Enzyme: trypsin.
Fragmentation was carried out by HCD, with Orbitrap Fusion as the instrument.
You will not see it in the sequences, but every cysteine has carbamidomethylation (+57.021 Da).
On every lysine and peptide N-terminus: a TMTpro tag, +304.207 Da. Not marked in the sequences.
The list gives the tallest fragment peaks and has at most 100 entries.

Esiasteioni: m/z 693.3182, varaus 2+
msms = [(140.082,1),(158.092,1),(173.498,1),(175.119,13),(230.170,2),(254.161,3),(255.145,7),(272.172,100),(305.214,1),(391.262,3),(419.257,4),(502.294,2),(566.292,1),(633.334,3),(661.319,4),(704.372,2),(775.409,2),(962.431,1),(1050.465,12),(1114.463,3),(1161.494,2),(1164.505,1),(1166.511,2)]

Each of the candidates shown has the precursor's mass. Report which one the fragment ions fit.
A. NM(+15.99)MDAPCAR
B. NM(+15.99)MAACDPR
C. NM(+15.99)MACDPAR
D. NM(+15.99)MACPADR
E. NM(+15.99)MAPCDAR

Answer: B

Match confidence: 0.95
Assigned peaks: y1-NH3 at 158.092 | y1 at 175.119 | y2-H2O at 254.161 | y2-NH3 at 255.145 | y2 at 272.172 | cleaved tag at 305.214 | a1 at 391.262 | b1 at 419.257 | b2-CH4SO at 502.294 | b2 at 566.292 | b3-CH4SO at 633.334 | prec-CH4SO²⁺ at 661.319 | b4-CH4SO at 704.372 | b5-CH4SO at 775.409 | b7-CH4SO at 1050.465 | b7 at 1114.463